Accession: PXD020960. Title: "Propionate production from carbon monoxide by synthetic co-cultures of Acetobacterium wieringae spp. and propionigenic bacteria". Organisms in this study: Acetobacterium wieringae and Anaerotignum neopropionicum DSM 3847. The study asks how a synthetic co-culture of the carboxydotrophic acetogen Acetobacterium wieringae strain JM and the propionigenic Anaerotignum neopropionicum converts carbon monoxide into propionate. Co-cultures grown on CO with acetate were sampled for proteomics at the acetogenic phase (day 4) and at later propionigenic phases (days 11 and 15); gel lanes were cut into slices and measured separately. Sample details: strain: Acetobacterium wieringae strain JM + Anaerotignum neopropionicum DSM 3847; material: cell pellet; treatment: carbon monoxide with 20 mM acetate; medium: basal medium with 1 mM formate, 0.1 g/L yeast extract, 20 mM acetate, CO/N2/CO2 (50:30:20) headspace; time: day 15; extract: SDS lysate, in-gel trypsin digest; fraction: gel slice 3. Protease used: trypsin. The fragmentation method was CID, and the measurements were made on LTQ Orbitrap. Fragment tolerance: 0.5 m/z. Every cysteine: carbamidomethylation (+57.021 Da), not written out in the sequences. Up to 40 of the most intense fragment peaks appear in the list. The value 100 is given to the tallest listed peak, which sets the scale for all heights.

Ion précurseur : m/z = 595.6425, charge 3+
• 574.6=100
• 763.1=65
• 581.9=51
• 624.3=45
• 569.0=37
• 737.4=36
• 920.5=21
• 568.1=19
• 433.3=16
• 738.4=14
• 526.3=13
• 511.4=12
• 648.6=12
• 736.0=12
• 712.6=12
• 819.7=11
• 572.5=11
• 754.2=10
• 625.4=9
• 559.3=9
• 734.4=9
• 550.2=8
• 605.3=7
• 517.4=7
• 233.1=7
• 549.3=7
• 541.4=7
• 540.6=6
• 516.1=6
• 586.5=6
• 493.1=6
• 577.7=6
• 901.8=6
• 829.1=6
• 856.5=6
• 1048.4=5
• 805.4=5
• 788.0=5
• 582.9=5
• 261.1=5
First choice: M[Oxidation]ITKDEADKIINSYK
Confidence: 0.99
Not ruled out: -
Theoretical neutral mass: 1783.9026 Da
Error: +1.7 ppm
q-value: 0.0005
Protein: Clostridial hydrophobic W (FXB42_06730, A0A5D0WQQ7)
Location: 297-311
Taxon: Acetobacterium wieringae
Fragment ions:
• 574.6=100 = ?
• 763.1=65 = y13 2+
• 581.9=51 = ?
• 624.3=45 = y5
• 569.0=37 = ?
• 737.4=36 = y6
• 920.5=21 = b8
• 568.1=19 = ?
• 433.3=16 = y7 2+
• 738.4=14 = ?
• 526.3=13 = y9 2+
• 511.4=12 = y4
• 648.6=12 = y11 2+
• 736.0=12 = ?
• 712.6=12 = y12 2+
• 819.7=11 = y14 2+
• 572.5=11 = b10-H2O 2+
• 754.2=10 = ?
• 625.4=9 = y5 13C
• 559.3=9 = ?
• 734.4=9 = b6
• 550.2=8 = ?
• 605.3=7 = b5
• 517.4=7 = y9-H2O 2+
• 233.1=7 = a2
• 549.3=7 = ?
• 541.4=7 = ?
• 540.6=6 = ?
• 516.1=6 = ?
• 586.5=6 = ?
• 493.1=6 = ?
• 577.7=6 = ?
• 901.8=6 = ?
• 829.1=6 = ?
• 856.5=6 = ?
• 1048.4=5 = b9
• 805.4=5 = b7
• 788.0=5 = ?
• 582.9=5 = ?
• 261.1=5 = b2